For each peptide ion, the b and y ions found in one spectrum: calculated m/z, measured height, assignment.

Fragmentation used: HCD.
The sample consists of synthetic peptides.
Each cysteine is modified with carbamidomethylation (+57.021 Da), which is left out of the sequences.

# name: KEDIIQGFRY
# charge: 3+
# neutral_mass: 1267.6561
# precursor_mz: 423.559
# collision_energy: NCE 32
              Mass  RelativeIntensity              label
--------------------------------------------------------
           182.081                 72                y1+
           243.129                 58               y3++
           258.145                 13                b2+
           338.182                 14                y2+
           373.172                 19                b3+
           486.256                 56                b4+
           542.272                100                y4+
           599.340                 10                b5+
           670.331                 53                y5+
END

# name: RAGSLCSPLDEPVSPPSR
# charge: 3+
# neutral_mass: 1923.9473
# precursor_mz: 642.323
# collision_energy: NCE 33
              Mass  RelativeIntensity              label
--------------------------------------------------------
           175.119                  5                y1+
           228.632                 11               y4++
           243.145                  1               b5++
           262.151                  1                y2+
           272.148                  2               y5++
           285.167                  2                b3+
           323.160                  2               b6++
           359.204                  9                y3+
           366.677                  4               b7++
           370.208                 33               y7++
           372.199                  5                b4+
           415.203                  8               b8++
           456.257                 46                y4+
           471.745                  2               b9++
           485.283                 13                b5+
           529.258                  4              b10++
           543.289                 66                y5+
           593.780                  3              b11++
           597.312                  7              y11++
           640.828                  1              y12++
           642.357                 38                y6+
           645.314                 20                b6+
           732.346                 56                b7+
           739.410                100                y7+
           783.883                  2              b15++
           829.398                  1                b8+
           868.452                 15                y8+
           942.483                 15                b9+
           983.479                 23                y9+
          1057.510                 28               b10+
          1096.563                  4               y10+
          1186.552                 29               b11+
          1193.616                  4               y11+
          1280.648                  1               y12+
          1382.673                  1               b13+
          1469.705                  1               b14+
END

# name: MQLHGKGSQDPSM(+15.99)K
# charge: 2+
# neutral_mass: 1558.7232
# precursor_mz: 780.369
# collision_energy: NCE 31
              Mass  RelativeIntensity              label
--------------------------------------------------------
           147.113                  3                y1+
           260.106                 28                b2+
           294.148                  8                y2+
           373.190                  6                b3+
           478.233                 94                y4+
           510.249                 18                b4+
           567.271                  9                b5+
           594.277                 12              y11++
           650.819                 16              y12++
           695.366                 12                b6+
           707.316                  9              b13++
           865.372                 11                y8+
           993.467                  6                y9+
          1050.488                 20               y10+
          1082.505                100               b10+
          1187.547                 14               y11+
END

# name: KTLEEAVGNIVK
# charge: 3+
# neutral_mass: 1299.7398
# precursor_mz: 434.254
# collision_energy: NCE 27
              Mass  RelativeIntensity              label
--------------------------------------------------------
           147.113                  7                y1+
           230.150                  1                b2+
           236.642                  1               b4++
           246.181                  9                y2+
           265.668                  1               y5++
           301.163                  2               b5++
           315.203                  9               y6++
           336.682                  2               b6++
           343.234                  4                b3+
           350.721                  1               y7++
           359.265                  3                y3+
           472.277                 13                b4+
           473.308                  6                y4+
           528.290                  1              b10++
           530.330                100                y5+
           601.319                 37                b5+
           629.398                 41                y6+
           672.356                 58                b6+
           700.435                 11                y7+
           771.425                  2                b7+
           828.446                  1                b8+
           829.478                  2                y8+
           942.489                  2                b9+
          1055.573                  1               b10+
END

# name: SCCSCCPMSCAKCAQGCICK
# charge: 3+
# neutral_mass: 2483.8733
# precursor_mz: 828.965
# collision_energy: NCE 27
              Mass  RelativeIntensity              label
--------------------------------------------------------
           248.070                 46                b2+
           307.143                 17                y2+
           408.101                 18                b3+
           637.280                  9                y5+
           678.288                  7              y11++
           721.804                 15              y12++
           765.338                  6                y6+
           787.324                  6              y13++
           835.851                 82              y14++
           915.866                 46              y15++
           995.881                 37              y16++
           996.406                 41                y8+
          1039.397                 86              y17++
          1119.413                100              y18++
          1124.501                  6                y9+
          1195.538                  5               y10+
          1442.601                  7               y12+
          1670.694                  7               y14+
END

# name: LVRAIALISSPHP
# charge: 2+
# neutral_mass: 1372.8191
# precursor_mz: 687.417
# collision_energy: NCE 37
              Mass  RelativeIntensity              label
--------------------------------------------------------
           116.071                 14                y1+
           213.160                  4                b2+
           253.130                 27                y2+
           312.713                  3               b6++
           350.182                 15                y3+
           369.255                 22               b7++
           369.261                 22                b3+
           425.797                 12               b8++
           437.214                  3                y4+
           440.298                  3                b4+
           469.313                  7               b9++
           524.246                  4                y5+
           553.382                  8                b5+
           624.419                 24                b6+
           629.885                 15              b12++
           637.330                  3                y6+
           737.503                100                b7+
           750.414                  1                y7+
           821.452                  3                y8+
           850.587                 29                b8+
           937.619                 20                b9+
          1005.573                  2               y10+
          1024.651                 83               b10+
          1121.704                  4               b11+
          1258.763                  4               b12+
END

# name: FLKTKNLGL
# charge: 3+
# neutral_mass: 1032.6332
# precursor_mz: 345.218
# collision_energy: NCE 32
              Mass  RelativeIntensity              label
--------------------------------------------------------
           132.102                100                y1+
           189.123                 30                y2+
           261.160                 15                b2+
           366.724                 13               b6++
           490.302                 18                b4+
           544.345                 17                y5+
           645.393                 23                y6+
           773.488                 17                y7+
END

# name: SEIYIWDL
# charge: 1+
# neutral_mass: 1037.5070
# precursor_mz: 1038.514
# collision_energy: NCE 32
              Mass  RelativeIntensity              label
--------------------------------------------------------
           217.082                 49                b2+
           247.129                  1                y2+
           330.166                100                b3+
           433.208                  4                y3+
           493.229                 28                b4+
           606.313                  4                b5+
           792.393                  3                b6+
           907.420                  1                b7+
END

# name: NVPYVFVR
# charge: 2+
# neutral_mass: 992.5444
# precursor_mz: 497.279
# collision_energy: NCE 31
              Mass  RelativeIntensity              label
--------------------------------------------------------
           175.119                  5                y1+
           214.119                 10                b2+
           274.187                  1                y2+
           311.171                  1                b3+
           390.724                 33               y6++
           421.256                  8                y3+
           520.324                 25                y4+
           683.388                 22                y5+
           780.440                100                y6+
END